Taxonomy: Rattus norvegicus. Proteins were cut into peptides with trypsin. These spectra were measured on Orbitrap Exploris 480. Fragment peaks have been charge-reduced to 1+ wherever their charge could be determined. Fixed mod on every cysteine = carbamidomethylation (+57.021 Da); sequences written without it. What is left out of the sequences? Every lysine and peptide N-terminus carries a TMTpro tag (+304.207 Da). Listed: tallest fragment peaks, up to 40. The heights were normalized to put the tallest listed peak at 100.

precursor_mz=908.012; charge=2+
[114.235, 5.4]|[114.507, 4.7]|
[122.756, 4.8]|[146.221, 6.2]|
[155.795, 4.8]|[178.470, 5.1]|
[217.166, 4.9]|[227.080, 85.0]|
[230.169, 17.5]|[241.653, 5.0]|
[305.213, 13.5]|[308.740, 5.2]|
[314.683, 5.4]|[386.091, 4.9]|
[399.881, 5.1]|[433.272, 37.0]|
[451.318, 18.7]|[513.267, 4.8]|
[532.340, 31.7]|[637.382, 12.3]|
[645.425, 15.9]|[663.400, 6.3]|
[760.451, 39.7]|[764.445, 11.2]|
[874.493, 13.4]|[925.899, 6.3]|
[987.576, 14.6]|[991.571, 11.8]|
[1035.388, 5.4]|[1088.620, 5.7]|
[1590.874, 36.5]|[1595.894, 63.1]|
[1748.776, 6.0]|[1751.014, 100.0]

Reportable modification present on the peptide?
Yes, the peptide is modified: oxidation on M8.

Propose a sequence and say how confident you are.
QVLDNLTM[Oxidation]EK [0.99]

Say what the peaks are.
tag ion at 305.213 | b1 at 433.272 | y1 at 451.318 | b2 at 532.340 | b3 at 645.425 | y3-CH4SO at 663.400 | b4 at 760.451 | y4-CH4SO at 764.445 | b5 at 874.493 | b6 at 987.576 | y6-CH4SO at 991.571 | b7 at 1088.620

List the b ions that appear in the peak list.
b1, b2, b3, b4, b5, b6 and b7.

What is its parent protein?
Keratin, type I cytoskeletal 9 (KRT9, P35527, Homo sapiens), residues 262 to 271.

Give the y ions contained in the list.
y1.